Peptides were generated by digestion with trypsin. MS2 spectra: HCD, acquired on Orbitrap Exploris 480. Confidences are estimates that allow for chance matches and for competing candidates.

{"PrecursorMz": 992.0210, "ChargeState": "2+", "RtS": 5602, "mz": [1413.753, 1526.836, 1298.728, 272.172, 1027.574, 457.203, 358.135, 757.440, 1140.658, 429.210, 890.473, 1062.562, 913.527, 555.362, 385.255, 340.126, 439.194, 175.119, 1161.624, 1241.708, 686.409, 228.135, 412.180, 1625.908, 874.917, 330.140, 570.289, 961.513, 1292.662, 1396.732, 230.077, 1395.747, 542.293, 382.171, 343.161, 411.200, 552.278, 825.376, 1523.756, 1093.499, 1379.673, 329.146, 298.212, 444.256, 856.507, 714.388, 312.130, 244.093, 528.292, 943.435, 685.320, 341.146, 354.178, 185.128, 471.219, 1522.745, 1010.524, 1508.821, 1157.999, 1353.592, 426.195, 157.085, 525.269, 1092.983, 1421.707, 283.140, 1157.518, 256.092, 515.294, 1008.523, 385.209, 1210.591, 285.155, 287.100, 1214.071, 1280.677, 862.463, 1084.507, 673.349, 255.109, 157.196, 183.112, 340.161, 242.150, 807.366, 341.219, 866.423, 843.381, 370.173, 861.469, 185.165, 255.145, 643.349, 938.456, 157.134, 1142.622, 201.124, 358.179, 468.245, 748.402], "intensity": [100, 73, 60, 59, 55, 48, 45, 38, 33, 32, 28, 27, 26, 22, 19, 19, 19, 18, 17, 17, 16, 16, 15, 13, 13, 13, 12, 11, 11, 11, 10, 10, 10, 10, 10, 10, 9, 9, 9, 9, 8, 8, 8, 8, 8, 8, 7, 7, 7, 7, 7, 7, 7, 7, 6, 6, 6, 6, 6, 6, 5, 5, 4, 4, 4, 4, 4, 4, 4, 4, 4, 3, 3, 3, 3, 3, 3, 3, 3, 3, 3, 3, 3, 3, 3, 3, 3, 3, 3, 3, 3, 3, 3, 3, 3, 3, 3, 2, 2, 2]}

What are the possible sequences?
GGDGAVIDGTINGVAMGLIPR
How sure: near certain, 99%

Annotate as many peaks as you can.
175.119 (y1), 228.135 (int. IN), 230.077 (b3), 244.093 (int. DGA), 255.145 (y2-NH3), 272.172 (y2), 285.155 (int. ING), 287.100 (b4), 330.140 (a5), 340.126 (b5-H2O), 341.219 (int. GAVI), 343.161 (int. DGAV), 358.135 (b5), 385.209 (int. VIDG), 385.255 (y3), 429.210 (a6), 439.194 (b6-H2O), 457.203 (b6), 542.293 (a7), 552.278 (b7-H2O), 555.362 (y5), 570.289 (b7), 685.320 (b8), 686.409 (y6), 757.440 (y7), 825.376 (b10-H2O), 843.381 (b10), 856.507 (y8), 913.527 (y9), 938.456 (b11-H2O), 1027.574 (y10), 1140.658 (y11), 1241.708 (y12), 1298.728 (y13), 1395.747 (y14-H2O), 1396.732 (y14-NH3), 1413.753 (y14), 1508.821 (y15-H2O), 1526.836 (y15), 1625.908 (y16)
Another precursor seems to contribute: ALLYTEMVTAPALVYGDR, charge 2, m/z 992.02; its peaks: 185.128 (b2), 298.212 (b3), 890.473 (y8), 961.513 (y9), 1062.562 (y10), 1161.624 (y11), 1292.662 (y12), 1421.707 (y13)